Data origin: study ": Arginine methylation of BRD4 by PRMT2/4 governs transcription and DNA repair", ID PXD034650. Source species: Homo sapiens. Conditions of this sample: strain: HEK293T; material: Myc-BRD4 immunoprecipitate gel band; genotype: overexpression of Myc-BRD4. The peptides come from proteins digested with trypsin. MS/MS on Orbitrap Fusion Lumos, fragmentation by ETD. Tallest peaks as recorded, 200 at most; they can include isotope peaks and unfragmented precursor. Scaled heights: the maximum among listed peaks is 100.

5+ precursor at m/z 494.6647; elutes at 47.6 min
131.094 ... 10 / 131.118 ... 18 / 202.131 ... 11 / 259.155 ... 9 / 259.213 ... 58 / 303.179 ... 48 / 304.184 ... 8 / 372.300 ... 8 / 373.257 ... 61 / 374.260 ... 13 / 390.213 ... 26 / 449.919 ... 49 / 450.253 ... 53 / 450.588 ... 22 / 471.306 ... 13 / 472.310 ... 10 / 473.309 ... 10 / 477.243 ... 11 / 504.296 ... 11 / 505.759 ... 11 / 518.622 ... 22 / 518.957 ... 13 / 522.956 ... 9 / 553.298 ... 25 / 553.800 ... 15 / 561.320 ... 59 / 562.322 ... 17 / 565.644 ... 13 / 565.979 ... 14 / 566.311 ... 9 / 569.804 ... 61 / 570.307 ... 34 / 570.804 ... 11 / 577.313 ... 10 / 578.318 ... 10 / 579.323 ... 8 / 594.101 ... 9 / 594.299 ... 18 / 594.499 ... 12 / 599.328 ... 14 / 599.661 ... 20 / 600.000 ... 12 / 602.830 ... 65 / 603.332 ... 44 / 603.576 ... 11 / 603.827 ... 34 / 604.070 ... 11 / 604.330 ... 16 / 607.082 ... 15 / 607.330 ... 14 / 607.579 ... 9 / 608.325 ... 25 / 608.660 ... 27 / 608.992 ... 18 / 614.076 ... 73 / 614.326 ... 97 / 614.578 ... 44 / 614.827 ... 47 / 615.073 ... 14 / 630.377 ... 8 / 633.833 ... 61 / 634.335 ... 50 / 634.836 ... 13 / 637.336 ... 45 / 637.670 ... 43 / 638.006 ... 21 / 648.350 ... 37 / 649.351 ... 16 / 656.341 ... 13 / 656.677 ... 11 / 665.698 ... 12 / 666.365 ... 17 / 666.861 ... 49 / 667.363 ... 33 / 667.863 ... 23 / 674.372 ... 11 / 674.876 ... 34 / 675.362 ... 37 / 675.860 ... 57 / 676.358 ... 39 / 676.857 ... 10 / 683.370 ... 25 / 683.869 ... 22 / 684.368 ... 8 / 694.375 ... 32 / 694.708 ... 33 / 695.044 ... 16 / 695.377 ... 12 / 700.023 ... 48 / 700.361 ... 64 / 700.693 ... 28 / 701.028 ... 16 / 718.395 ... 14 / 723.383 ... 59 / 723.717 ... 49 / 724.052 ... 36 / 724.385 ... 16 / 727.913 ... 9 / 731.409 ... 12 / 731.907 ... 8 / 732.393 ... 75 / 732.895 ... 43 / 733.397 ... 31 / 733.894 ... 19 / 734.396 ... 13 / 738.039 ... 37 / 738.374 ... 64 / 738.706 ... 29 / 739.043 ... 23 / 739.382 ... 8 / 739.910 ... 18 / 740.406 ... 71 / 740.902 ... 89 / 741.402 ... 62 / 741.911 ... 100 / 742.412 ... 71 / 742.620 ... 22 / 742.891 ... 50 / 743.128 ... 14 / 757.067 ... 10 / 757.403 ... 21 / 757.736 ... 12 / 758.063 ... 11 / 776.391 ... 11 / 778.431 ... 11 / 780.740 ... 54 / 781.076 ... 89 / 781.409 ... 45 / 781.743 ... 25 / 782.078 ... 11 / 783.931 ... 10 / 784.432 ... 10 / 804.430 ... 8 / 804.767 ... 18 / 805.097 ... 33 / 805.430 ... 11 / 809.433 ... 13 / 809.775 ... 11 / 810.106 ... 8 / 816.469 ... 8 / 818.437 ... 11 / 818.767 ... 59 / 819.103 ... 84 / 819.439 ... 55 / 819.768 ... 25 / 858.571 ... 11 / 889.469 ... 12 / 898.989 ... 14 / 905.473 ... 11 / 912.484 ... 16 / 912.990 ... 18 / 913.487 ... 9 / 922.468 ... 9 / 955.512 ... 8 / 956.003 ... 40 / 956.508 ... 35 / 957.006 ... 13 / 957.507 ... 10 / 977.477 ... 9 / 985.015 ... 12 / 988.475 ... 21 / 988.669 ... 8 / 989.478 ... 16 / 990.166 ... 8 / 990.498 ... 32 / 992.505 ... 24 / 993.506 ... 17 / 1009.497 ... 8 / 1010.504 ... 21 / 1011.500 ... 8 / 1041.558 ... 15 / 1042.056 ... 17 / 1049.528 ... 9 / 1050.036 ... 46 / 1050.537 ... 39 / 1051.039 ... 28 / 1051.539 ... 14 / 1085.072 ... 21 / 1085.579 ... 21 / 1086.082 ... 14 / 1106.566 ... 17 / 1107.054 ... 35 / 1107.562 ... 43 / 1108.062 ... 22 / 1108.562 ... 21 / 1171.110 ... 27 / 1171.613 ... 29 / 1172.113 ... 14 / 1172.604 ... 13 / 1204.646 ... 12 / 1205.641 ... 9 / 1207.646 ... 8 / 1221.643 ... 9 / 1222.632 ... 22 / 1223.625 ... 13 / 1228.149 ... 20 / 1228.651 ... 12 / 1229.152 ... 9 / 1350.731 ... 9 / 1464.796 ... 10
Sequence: IKNMGSWASLVQKHPTTPSSTAK
Chance of being right: 0.99
Also possible: none in contention
Theoretical neutral mass: 2468.2846 Da | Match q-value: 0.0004 | Protein: Bromodomain-containing protein 4 (BRD4, O60885) | Taxon: Homo sapiens | Observed mass: 2468.287 Da | Order not fixed by the main ion series: W7-A8, H14-P15, T17-P18
Fragment ions:
ion	m/z
z1	131.094
c1	131.118
z2	202.131
c2	259.213
z3	303.179
z3 iso1	304.184
c3	373.257
c3 iso1	374.260
z4	390.213
z5	477.243
c4	504.296
z10 2+	505.759
c10 2+	553.298
c10 2+ iso1	553.800
c5	561.320
c5 iso1	562.322
c15 3+	565.644
c15 3+ iso1	565.979
c15 3+ iso2	566.311
z11 2+	569.804
z11 2+ iso1	570.307
z11 2+ iso2	570.804
c16 3+	599.328
c16 3+ iso1	599.661
c16 3+ iso2	600.000
c11 2+	602.830
c11 2+ iso1	603.332
z12 2+	633.833
z12 2+ iso1	634.335
z12 2+ iso2	634.836
z18 3+	637.336
z18 3+ iso1	637.670
z18 3+ iso2	638.006
c6	648.350
c6 iso1	649.351
z19 3+	656.341
z19 3+ iso1	656.677
c12 2+	666.861
c12 2+ iso1	667.363
c12 2+ iso2	667.863
z13 2+	683.370
z13 2+ iso1	683.869
z13 2+ iso2	684.368
c19 3+	694.375
c19 3+ iso1	694.708
c19 3+ iso2	695.044
c19 3+ iso3	695.377
z20 3+	700.023
z20 3+ iso1	700.361
z20 3+ iso2	700.693
z20 3+ iso3	701.028
c20 3+	723.383
c20 3+ iso1	723.717
c20 3+ iso2	724.052
c20 3+ iso3	724.385
z21 3+	738.039
z21 3+ iso1	738.374
z21 3+ iso2	738.706
z21 3+ iso3	739.043
z14 2+	739.910
c21 3+	757.067
c21 3+ iso1	757.403
c21 3+ iso2	757.736
z8	776.391
c22 3+	780.740
c22 3+ iso1	781.076
c22 3+ iso2	781.409
c22 3+ iso3	781.743
y9	889.469
c8	905.473
z18 2+	955.512
c9	992.505
c9 iso1	993.506
z10	1010.504
z10 iso1	1011.500
z20 2+	1049.528
z21 2+	1106.566
c11	1204.646
c11 iso1	1205.641